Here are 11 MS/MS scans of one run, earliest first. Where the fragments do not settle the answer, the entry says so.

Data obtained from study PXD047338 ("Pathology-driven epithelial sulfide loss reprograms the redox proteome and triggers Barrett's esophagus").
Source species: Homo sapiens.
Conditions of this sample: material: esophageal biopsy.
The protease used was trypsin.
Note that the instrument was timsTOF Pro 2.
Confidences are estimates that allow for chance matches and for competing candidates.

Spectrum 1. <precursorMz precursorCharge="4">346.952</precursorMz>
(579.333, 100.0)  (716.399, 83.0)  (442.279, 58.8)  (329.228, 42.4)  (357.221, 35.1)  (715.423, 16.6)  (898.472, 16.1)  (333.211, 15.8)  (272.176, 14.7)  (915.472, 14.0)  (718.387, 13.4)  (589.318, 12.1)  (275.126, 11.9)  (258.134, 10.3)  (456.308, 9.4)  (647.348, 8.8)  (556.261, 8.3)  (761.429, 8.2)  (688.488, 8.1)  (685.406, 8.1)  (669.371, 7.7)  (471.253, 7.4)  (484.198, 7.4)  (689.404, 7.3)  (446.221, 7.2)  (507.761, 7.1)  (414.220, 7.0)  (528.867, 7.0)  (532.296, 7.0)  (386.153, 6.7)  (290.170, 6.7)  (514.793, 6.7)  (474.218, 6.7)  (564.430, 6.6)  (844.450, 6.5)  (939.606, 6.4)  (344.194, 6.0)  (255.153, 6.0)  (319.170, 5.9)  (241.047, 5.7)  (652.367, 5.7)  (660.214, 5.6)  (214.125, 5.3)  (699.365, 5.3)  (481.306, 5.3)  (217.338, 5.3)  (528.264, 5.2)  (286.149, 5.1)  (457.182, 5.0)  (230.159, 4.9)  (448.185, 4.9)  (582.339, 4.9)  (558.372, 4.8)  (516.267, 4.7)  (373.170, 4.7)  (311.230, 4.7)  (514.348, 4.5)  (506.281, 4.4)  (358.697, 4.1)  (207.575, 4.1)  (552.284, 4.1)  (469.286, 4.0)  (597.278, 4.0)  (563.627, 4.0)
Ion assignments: a2+ = 230.16; y2+ = 272.18; HH internal = 275.13; y5++ = 290.17; a3+ = 329.23; b3+ = 357.22; y6++ = 358.70; y7-NH3++ = 414.22; y4+ = 442.28; AQHH internal = 474.22; y9-NH3++ = 506.28; y9++ = 514.79; y5+ = 579.33; b6-NH3+ = 652.37; y6-NH3+ = 699.37; y6+ = 716.40; y7+ = 844.45; y8-NH3+ = 898.47
Ranking:
#1 RTVIAQHHVAPR (confident, 99%)

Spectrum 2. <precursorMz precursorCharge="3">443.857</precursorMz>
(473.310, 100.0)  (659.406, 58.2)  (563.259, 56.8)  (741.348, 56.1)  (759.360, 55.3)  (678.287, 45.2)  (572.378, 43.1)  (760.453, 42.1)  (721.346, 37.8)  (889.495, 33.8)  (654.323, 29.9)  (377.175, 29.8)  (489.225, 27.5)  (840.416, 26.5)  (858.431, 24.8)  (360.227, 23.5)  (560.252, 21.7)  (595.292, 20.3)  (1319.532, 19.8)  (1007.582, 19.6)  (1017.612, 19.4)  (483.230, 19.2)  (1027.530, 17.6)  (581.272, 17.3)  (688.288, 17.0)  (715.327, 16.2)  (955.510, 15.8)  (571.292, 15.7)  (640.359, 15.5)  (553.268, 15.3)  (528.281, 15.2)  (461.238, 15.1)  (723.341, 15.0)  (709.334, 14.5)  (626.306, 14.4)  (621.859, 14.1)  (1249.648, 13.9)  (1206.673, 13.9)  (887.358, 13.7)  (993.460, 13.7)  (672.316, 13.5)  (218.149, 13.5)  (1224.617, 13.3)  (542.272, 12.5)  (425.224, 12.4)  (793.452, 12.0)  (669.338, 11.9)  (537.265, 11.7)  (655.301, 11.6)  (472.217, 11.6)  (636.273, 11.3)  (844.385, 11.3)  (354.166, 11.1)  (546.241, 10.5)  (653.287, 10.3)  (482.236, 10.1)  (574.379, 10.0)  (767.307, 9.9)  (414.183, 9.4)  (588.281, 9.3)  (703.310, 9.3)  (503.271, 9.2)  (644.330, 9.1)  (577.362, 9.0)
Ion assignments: y3+ = 377.18; b4-CH4SO+ = 425.22; b4+ = 489.23; y4+ = 563.26; y5+ = 678.29; b6+ = 767.31
Ranking:
#1 GRM(ox)QYDWSDR (probable, 90%)

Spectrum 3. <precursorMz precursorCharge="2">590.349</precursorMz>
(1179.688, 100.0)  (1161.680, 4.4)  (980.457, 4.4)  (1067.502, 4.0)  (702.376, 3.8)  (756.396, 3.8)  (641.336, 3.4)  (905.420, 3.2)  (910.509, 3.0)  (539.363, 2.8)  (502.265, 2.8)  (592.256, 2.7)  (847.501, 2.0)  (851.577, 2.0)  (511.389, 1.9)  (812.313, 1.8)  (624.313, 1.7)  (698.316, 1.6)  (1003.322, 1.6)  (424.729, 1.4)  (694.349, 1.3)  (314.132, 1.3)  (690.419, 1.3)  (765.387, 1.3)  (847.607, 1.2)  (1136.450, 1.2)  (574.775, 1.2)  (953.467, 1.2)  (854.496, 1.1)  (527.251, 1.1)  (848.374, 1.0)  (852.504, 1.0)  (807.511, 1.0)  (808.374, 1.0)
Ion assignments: y5-NH3+ = 527.25; b5+ = 539.36; y6-NH3+ = 624.31; y6+ = 641.34; b8+ = 847.50; y9+ = 910.51; p+ = 1179.69
Ranking:
#1 IRGLVPPNASR (probable, 90%)

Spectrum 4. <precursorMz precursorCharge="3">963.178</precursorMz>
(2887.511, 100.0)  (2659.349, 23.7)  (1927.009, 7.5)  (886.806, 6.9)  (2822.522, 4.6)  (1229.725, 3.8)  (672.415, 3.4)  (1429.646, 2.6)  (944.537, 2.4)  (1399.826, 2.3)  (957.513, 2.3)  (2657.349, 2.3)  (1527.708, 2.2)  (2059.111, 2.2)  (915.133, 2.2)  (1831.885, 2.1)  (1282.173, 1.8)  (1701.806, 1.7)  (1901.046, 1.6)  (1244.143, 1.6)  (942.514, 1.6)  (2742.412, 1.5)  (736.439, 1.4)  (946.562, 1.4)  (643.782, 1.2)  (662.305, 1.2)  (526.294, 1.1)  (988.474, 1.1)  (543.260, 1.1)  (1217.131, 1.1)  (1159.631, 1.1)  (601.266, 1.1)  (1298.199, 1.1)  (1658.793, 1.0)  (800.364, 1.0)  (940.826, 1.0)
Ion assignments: b11-NH3++ = 543.26; y6+ = 672.42; y9+ = 944.54; p-NH3+++ = 957.51; b9+ = 988.47; y24++ = 1159.63; y25++ = 1217.13; y12+ = 1229.73; y14+ = 1399.83; b16-H2O+ = 1527.71; b17+ = 1658.79; p+ = 2887.51
Ranking:
#1 TKPQDM(ox)ISAGGESVAGITAISGKPGDKKK (probable, 90%)

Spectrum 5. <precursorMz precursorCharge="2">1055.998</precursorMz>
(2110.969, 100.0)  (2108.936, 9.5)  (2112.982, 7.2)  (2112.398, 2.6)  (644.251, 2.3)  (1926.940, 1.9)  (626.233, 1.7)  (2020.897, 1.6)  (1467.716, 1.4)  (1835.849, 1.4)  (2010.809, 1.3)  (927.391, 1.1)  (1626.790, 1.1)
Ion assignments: b7-H2O+ = 626.23; b7+ = 644.25; y14+ = 1467.72; p+ = 2110.97
Ranking:
#1 SPGEDASPGAGHEQEAFLGVR (possible, 60%)

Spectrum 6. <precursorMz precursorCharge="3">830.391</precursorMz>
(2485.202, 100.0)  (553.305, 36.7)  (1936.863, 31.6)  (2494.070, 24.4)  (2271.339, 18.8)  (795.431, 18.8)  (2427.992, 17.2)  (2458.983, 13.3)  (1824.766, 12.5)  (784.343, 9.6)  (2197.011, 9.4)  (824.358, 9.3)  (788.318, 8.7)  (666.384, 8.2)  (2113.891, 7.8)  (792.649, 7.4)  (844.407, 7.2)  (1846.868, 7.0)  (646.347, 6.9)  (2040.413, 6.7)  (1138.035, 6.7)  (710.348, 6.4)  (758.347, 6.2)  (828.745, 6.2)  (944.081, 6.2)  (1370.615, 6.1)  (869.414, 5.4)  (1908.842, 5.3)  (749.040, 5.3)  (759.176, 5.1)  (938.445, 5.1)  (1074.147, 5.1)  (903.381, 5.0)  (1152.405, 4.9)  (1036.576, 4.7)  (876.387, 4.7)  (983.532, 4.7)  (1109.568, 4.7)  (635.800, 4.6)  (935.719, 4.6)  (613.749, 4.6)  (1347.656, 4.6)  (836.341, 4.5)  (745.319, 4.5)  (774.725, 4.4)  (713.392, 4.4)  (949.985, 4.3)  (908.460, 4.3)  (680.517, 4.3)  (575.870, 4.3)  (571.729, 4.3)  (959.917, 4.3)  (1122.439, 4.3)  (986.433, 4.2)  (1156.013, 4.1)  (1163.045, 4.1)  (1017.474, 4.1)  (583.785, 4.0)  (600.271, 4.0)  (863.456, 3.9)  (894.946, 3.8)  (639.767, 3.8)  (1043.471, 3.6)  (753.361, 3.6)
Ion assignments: y5+ = 553.31; y12++ = 646.35; y6+ = 666.38; y7+ = 795.43; b19-H2O++ = 903.38; b20-H2O++ = 959.92; b21++ = 1017.47; y9+ = 1036.58; b20+ = 1936.86
Ranking:
#1 EGHALGGGM(ox)EADGPASLQELPPSPR (probable, 90%)

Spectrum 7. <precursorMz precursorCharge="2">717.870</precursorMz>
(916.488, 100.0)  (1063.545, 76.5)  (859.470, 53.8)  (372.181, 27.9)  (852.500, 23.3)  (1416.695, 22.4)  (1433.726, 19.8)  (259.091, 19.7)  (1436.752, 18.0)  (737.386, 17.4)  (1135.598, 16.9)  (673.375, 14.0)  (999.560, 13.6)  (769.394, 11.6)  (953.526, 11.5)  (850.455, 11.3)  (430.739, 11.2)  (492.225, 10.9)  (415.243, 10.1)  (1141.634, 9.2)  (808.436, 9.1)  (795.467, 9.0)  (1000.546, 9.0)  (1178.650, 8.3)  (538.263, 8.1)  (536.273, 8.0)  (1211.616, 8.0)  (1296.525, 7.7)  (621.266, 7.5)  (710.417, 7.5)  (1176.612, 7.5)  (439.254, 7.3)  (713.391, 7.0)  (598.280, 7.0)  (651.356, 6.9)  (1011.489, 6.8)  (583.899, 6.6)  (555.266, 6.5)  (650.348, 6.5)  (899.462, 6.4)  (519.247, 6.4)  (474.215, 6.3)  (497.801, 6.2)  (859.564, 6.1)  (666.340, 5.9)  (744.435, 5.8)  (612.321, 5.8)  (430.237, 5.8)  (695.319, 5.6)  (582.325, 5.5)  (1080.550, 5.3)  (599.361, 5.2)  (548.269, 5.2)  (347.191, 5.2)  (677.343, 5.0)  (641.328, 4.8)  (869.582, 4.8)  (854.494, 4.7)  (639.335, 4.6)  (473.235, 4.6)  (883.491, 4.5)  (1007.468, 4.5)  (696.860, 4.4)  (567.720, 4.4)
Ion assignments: b2+ = 259.09; b3+ = 372.18; y7++ = 430.24; b4+ = 519.25; y7-CH4SO+ = 795.47; y7+ = 859.47; y8-NH3+ = 899.46; y8+ = 916.49; y9-CH4SO+ = 999.56; b9-NH3+ = 1011.49; y9+ = 1063.55
Ranking:
#1 EEIFGPVQQIM(ox)K (probable, 90%)

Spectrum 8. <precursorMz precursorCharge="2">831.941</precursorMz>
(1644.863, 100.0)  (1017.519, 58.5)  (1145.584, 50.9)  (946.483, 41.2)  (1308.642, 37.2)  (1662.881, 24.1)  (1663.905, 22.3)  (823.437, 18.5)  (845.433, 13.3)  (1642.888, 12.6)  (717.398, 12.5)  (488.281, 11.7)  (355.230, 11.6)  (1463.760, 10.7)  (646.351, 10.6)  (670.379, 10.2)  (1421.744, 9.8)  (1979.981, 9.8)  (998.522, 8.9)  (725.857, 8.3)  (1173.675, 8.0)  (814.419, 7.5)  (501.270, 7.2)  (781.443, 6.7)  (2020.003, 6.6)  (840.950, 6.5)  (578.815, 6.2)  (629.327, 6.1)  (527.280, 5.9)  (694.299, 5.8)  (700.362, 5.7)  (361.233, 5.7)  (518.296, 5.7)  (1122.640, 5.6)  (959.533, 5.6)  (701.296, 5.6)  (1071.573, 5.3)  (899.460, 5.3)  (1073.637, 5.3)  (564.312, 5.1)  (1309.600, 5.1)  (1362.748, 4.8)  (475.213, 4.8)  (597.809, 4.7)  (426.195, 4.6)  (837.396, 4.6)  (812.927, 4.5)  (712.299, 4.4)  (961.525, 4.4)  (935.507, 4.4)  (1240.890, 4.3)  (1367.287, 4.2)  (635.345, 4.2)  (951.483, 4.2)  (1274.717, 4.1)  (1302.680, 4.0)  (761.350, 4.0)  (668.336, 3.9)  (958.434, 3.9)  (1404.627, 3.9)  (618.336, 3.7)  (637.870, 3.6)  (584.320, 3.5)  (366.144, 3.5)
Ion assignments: b3+ = 355.23; y4+ = 488.28; b4-NH3+ = 501.27; b4+ = 518.30; b5-NH3+ = 629.33; b5+ = 646.35; b6-NH3+ = 700.36; b6+ = 717.40; y7+ = 845.43; y8+ = 946.48; y9+ = 1017.52; y10+ = 1145.58; y11+ = 1308.64
Ranking:
#1 QLLYQATEEVAELR (confident, 99%)
Another precursor seems to contribute: LSTSTTIENIEITIK/2 at m/z 831.96, with y8+ = 959.53; y10+ = 1173.68; y11+ = 1274.72; b12+ = 1302.68

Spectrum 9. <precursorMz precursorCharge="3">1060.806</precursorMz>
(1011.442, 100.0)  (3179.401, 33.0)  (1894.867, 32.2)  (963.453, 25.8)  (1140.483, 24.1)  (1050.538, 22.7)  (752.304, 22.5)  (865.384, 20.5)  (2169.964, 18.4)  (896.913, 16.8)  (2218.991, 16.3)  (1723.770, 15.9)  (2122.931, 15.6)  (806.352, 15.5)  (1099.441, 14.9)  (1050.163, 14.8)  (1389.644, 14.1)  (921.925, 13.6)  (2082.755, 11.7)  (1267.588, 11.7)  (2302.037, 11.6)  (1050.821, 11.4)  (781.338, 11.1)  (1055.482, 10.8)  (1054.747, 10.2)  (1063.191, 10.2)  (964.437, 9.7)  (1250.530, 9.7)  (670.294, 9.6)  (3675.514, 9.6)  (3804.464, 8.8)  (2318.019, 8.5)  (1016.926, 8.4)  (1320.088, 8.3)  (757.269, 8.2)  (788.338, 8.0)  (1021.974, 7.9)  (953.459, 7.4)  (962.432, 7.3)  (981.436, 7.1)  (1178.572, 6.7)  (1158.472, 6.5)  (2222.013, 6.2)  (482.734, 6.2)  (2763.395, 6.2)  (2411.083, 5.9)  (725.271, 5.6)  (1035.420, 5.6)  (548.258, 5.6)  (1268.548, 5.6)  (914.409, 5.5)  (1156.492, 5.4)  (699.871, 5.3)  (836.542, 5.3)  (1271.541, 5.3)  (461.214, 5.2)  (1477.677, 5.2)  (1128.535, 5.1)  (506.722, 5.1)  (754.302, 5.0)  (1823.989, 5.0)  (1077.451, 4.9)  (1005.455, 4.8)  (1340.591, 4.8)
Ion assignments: y11++ = 670.29; b7-H2O+ = 788.34; b7+ = 806.35; y7+ = 914.41; b9+ = 962.43; y8+ = 1011.44; y9+ = 1140.48; y10-H2O+ = 1250.53; y10+ = 1268.55; b13+ = 1389.64; b16-NH3+ = 1723.77; b18-H2O+ = 1894.87; b20+ = 2169.96; y19+ = 2218.99; y20+ = 2318.02
Ranking:
#1 VEVSEDFGVGQEITSYTAQEPDTFM(ox)EQK (probable, 90%)

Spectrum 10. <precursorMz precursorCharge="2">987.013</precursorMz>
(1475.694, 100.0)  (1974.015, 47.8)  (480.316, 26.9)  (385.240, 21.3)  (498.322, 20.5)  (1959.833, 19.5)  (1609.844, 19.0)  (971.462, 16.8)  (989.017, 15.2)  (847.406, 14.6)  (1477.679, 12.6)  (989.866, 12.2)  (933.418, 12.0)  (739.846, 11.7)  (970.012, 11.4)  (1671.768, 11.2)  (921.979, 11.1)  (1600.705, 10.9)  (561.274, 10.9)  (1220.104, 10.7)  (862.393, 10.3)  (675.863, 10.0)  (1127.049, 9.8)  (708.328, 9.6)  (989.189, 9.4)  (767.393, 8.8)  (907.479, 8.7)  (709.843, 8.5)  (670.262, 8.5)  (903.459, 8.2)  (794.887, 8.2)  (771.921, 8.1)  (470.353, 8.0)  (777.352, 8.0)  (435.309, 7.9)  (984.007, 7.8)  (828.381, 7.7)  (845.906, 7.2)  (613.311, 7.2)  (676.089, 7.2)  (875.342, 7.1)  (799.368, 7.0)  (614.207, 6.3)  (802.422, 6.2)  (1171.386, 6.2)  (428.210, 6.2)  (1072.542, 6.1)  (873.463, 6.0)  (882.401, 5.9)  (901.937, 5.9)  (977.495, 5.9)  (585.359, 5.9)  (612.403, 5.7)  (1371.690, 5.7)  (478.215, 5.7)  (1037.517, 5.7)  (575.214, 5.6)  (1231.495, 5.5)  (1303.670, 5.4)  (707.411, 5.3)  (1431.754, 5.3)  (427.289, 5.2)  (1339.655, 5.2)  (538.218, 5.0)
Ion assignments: b4+ = 385.24; EVAQ internal = 428.21; b5-H2O+ = 480.32; b5+ = 498.32; PM(ox)DNT internal = 575.21; y13++ = 794.89; b9-CH4SO+ = 907.48; b10+ = 1072.54; b13+ = 1371.69; y12+ = 1475.69
Ranking:
#1 GLLTIPM(ox)DNTEVAQWLR (probable, 90%)

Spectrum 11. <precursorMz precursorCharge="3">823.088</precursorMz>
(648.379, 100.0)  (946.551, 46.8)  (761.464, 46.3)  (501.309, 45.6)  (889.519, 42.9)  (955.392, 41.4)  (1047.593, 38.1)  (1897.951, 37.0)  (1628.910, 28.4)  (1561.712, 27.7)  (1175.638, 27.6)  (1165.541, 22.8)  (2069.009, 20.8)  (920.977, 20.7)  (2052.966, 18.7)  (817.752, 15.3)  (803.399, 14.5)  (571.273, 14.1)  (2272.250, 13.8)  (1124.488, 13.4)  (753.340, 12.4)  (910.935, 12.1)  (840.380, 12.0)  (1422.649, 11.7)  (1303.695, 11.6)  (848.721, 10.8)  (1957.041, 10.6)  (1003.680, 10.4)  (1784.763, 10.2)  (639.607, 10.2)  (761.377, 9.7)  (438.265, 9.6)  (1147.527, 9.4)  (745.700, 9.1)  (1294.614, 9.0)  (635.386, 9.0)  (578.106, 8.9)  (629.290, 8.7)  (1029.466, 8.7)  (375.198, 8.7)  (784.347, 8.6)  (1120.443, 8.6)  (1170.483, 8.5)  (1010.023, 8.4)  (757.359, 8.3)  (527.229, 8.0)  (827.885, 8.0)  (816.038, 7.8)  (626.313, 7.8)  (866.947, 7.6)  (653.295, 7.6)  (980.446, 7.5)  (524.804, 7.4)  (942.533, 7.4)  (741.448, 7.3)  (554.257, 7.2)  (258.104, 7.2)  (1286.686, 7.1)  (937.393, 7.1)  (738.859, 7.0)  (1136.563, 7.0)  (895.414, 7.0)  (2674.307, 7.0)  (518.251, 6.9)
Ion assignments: LFGG internal = 375.20; y5+ = 501.31; y6+ = 648.38; y7+ = 761.46; y8+ = 889.52; y17++ = 920.98; b10-NH3+ = 937.39; y9+ = 946.55; y10+ = 1047.59; b12-NH3+ = 1147.53; y11+ = 1175.64; y12-NH3+ = 1286.69; y12+ = 1303.70; b16-NH3+ = 1561.71; y18+ = 1897.95; y20+ = 2069.01
Ranking:
#1 GLDLNGGPDDPLQQTGQLFGGLVR (probable, 90%)